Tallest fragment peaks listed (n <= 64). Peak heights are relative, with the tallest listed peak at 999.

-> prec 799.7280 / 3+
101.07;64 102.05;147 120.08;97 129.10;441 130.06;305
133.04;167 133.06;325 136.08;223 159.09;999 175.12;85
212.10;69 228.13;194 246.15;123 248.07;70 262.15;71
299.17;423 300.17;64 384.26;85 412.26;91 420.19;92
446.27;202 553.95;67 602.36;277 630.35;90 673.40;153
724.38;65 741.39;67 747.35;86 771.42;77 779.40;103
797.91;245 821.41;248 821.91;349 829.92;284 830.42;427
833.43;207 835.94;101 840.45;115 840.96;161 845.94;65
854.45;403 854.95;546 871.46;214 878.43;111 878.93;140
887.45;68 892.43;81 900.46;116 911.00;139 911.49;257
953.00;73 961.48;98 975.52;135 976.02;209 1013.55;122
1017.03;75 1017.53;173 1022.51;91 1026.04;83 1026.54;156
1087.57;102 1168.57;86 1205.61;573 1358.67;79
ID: KLDLTAEELSEEKALAYSC(+57.02)LN (90%)
Elemental formula: C103H169N25O38S
Theoretical neutral mass: 2396.1781 Da
Matched intensity: 19%
Backbone bonds with an ion: 11 of 20
Peak identities: y1+ (133.06); y2+ (246.15); y10+ (1168.57); b7+ (771.42); b8+ (900.46); b9+ (1013.55); b12+ (1358.67); b14++ (779.40); b15++ (835.94); b16++ (871.46); b17++ (953.00); y2-H2O+ (228.13); y9-NH3+ (1022.51); imm E (102.05); imm C(cam) (133.04); imm Y (136.08)

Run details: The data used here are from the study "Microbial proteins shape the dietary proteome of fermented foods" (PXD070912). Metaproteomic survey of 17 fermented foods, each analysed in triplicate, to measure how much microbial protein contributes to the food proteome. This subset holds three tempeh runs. Recorded for this sample: material: tempeh; extract: SDS lysate, S-Trap tryptic peptides. The digest was prepared with trypsin. The instrument was Orbitrap Exploris 480, and the fragmentation method was HCD.